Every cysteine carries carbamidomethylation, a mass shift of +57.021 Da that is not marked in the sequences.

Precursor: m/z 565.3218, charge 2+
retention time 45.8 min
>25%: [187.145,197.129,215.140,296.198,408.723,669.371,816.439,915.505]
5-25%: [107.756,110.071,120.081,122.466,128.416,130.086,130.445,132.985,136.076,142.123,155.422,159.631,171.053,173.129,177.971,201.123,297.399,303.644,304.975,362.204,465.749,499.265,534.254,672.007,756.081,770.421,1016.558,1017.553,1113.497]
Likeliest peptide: ITVFGLHNTK (confident, 99%)
Elemental formula: C52H84N14O14; Error: -0.1 ppm; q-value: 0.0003; Protein: Erythrocyte membrane-associated antigen, putative (PBANKA_0801200, A0A509AI48); Protein positions: 689-698; Species: Plasmodium berghei; Stretches of unproven order: G5-L6, N8-K10
Fragment matches:
816.439,y7
669.371,y6
915.505,y8
215.140,b2
197.129,b2-H2O
187.145,a2
296.198,b3-H2O
408.723,y7++
499.265,y4
173.129,internal TV-CO
120.081,F immonium
362.204,y3
1016.558,y9
201.123,internal TV
130.086,y1-NH3
110.071,H immonium

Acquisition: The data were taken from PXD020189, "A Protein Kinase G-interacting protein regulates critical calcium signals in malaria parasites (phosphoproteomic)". Species: Plasmodium berghei ANKA. The sample: strain: ANKA. Enzymatic digestion was performed using trypsin. Measurements were performed with Orbitrap Fusion Lumos as the instrument.